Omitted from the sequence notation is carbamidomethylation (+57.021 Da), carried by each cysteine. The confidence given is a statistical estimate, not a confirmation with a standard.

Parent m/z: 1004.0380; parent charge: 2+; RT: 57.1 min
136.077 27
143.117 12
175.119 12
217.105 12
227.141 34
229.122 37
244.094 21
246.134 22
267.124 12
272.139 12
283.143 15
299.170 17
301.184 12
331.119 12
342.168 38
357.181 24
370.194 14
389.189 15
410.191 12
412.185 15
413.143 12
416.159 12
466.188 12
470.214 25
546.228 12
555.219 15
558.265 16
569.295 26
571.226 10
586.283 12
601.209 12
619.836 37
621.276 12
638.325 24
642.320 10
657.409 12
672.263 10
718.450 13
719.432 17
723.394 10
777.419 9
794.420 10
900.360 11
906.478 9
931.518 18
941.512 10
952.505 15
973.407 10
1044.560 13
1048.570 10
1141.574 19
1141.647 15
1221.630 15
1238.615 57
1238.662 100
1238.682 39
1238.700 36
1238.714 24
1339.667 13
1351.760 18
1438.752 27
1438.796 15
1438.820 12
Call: [Acetyl]-ALDQVSIPPSYHGLAIQR
Confidence: good
Other candidates: n/a
Modifications: acetylation on the N-terminus; Molecular formula: C90H143N25O27; Error: +1.5 ppm; Matched intensity: 33%; Source protein: Dynein regulatory complex protein 10 (Iqcd, Q9D3V1); Residues: 2-19; Species: Mus musculus; Measured neutral mass: 2006.061 Da; Residues the ladder does not order: A1-L2, Q4-V5, S10-H12, G13-Q17
Marked peaks:
136.077 27 immonium Y
143.117 12 unknown
175.119 12 y1
217.105 12 unknown
227.141 34 b2
229.122 37 unknown
244.094 21 unknown
246.134 22 unknown
267.124 12 unknown
272.139 12 unknown
283.143 15 unknown
299.170 17 unknown
301.184 12 unknown
331.119 12 unknown
342.168 38 b3
357.181 24 internal LDQ
370.194 14 unknown
389.189 15 unknown
410.191 12 unknown
412.185 15 unknown
413.143 12 unknown
416.159 12 unknown
466.188 12 unknown
470.214 25 unknown
546.228 12 unknown
555.219 15 unknown
558.265 16 unknown
569.295 26 b5
571.226 10 unknown
586.283 12 unknown
601.209 12 unknown
619.836 37 y11(2+)
621.276 12 unknown
638.325 24 b6-H2O
642.320 10 unknown
657.409 12 y6
672.263 10 unknown
718.450 13 unknown
719.432 17 unknown
723.394 10 unknown
777.419 9 unknown
794.420 10 unknown
900.360 11 unknown
906.478 9 unknown
931.518 18 unknown
941.512 10 unknown
952.505 15 unknown
973.407 10 unknown
1044.560 13 y9
1048.570 10 unknown
1141.574 19 unknown
1141.647 15 unknown
1221.630 15 y11-NH3
1238.615 57 unknown
1238.662 100 y11
1238.682 39 unknown
1238.700 36 unknown
1238.714 24 unknown
1339.667 13 unknown
1351.760 18 y12
1438.752 27 unknown
1438.796 15 y13
1438.820 12 unknown

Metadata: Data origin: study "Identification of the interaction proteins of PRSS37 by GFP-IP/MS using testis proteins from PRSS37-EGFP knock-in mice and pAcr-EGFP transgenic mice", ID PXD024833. The origin of the sample is Mus musculus. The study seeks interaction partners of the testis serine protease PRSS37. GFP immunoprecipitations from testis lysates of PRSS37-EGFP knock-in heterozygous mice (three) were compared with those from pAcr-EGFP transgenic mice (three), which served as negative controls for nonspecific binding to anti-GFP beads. The sample: material: testis; genotype: PRSS37-EGFP knock-in heterozygous; extract: anti-GFP immunoprecipitation. Proteolysis: trypsin. For these measurements the instrument was TripleTOF 5600.